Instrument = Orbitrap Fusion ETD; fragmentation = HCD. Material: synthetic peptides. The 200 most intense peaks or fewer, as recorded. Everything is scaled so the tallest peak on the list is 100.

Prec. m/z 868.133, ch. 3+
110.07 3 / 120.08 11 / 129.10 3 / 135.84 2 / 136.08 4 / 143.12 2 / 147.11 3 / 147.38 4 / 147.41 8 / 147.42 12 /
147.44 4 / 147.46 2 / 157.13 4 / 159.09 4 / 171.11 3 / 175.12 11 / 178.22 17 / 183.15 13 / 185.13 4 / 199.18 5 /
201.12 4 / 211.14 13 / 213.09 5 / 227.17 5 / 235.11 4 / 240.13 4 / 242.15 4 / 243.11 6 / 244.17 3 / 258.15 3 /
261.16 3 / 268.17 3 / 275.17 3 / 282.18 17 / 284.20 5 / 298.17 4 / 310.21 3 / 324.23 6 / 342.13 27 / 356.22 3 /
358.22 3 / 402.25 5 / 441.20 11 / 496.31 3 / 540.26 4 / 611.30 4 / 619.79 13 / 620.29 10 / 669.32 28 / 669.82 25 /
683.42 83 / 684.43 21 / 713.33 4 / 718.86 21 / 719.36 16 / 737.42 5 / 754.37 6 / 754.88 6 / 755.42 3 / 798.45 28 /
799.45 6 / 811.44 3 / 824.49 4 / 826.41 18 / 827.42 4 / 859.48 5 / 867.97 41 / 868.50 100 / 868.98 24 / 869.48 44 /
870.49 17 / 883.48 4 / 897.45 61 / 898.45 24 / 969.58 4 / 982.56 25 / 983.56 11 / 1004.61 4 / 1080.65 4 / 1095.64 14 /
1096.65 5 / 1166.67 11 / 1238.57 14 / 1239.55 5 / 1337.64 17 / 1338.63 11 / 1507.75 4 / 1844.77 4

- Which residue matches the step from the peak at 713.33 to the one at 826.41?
  With a residue mass of 113.08, leucine or isoleucine (L/I) matches the gap of 113.08.

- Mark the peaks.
  175.12: y1 +R | 402.25: y4 +GVA | 683.42: y7 +PAL | 798.45: y8 +D | 982.56: y10 +LA | 1095.64: y11 +L | 1166.67: y12 +A | 713.33: b6 | 826.41: b7 +L | 897.45: b8 +A | 1238.57: b11 +PDE | 619.79: b11²⁺ | 1337.64: b12 +V | 669.32: b12²⁺ | 718.86: b13²⁺ +V | 1507.75: b14 +A | 754.37: b14²⁺ | 143.12: int VA-CO | 157.13: int LA-CO | 171.11: int VA | 185.13: int LA | 199.18: int LL-CO | 213.09: int PD | 227.17: int LL | 242.15: int ALG | 261.16: int FL | 282.18: int LAP | 284.20: int VAL | 342.13: int PDE | 356.22: int LEL | 441.20: int PDEV | 540.26: int PDEVV | 611.30: int PDEVVA | 110.07: immonium H | 120.08: immonium F | 620.29: b11²⁺+i | 669.82: b12²⁺+i | 684.43: y7+i | 719.36: b13²⁺+i | 754.88: b14²⁺+i | 799.45: y8+i | 827.42: b7+i | 898.45: b8+i | 983.56: y10+i | 1096.65: y11+i | 1338.63: b12+i

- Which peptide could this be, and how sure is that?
  HADFLELAPDEVVALLADPALGVAR
Confidence: very strong